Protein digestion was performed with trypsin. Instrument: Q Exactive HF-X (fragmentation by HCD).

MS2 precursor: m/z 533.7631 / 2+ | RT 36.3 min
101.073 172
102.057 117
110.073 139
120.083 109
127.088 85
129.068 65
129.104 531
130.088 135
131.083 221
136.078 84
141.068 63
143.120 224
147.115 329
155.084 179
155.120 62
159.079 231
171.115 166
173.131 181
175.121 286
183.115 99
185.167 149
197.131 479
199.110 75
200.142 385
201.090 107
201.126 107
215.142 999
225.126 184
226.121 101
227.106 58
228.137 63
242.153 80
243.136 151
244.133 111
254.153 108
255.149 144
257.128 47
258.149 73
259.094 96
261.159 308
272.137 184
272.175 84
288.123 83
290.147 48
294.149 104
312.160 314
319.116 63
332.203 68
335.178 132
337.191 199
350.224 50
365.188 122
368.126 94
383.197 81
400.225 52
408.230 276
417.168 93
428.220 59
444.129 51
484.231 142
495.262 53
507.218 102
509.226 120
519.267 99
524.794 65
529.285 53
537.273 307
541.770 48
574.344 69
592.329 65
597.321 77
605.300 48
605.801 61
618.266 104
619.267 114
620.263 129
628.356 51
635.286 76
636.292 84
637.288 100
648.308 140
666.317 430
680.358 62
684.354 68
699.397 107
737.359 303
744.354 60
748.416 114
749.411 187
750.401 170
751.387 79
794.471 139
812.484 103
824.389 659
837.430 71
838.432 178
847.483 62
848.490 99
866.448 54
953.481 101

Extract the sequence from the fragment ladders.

The precursor at m/z 533.7631, charge 2+, has a neutral mass of 1065.512 Da.

y series | from C-terminus | start H2O + H+ (19.018):
y1 147.115: +128.097 = K
y2 261.159: +114.044 = N
y3 408.230: +147.071 = F
y4 537.273: +129.043 = E
y5 666.317: +129.044 = E
y6 737.359: +71.042 = A
y7 824.389: +87.030 = S
Gap between the last y ion and the whole peptide (MH+): 242.13 = a gap (could be E + L/I, or K + N, in either order)

These singly charged ions give only part of the sequence: {242.13}SAEEFNK.

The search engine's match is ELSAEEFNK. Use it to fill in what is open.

242.13 Da is EL, whose residues add up to 242.127.
Calculated mass 1065.498 Da; observed 1065.512 Da.

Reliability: 99%
Peaks accounted for: 102.057: a1, 120.083: imm(F), 129.104: y1-18, 130.088: y1-17, 147.115: y1, 215.142: a2, 225.126: b2-18, 243.136: b2, 244.133: y2-17, 261.159: y2, 288.123: internal SAE, 312.160: b3-18, 383.197: b4-18, 408.230: y3, 417.168: internal SAEE, 519.267: y4-18, 537.273: y4, 648.308: y5-18, 666.317: y5, 737.359: y6, 824.389: y7